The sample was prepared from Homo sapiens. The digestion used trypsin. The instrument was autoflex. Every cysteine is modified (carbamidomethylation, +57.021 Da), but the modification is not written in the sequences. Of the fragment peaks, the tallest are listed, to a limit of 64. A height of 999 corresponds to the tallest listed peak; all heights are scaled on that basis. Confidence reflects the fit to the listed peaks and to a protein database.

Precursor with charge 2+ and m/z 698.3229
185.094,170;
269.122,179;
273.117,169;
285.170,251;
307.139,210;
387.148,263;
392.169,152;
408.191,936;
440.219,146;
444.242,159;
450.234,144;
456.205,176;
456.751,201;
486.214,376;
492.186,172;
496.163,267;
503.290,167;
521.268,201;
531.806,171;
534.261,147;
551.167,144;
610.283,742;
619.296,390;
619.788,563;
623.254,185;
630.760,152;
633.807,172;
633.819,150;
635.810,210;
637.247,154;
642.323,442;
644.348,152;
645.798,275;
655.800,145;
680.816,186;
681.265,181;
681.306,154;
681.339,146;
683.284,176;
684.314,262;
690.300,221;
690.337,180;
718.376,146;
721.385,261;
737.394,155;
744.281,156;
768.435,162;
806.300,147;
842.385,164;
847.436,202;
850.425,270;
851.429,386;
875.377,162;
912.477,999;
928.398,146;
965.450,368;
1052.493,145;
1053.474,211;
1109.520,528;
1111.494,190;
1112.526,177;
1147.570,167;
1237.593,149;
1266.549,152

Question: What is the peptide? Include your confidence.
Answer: SAQGSDESLITCK
P(correct): 99%

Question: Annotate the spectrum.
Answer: b3-H2O (269.122) | internal-QGS (273.117) | y2 (307.139) | y3 (408.191) | y4 (521.268) | y11-H2O²⁺ (610.283) | y11²⁺ (619.296) | y12-H2O²⁺ (645.798) | y6 (721.385) | b8-H2O (744.281) | y7 (850.425) | b9 (875.377) | y8 (965.450) | y9 (1052.493) | y10 (1109.520) | y11 (1237.593)

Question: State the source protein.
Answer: HLA class I histocompatibility antigen, C alpha chain (HLA-C, P10321), residues 353 to 365.

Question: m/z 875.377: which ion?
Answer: The ion b9 gives the peak at m/z 875.377; it corresponds to the first 9 residues (SAQGSDESL), charge 1+.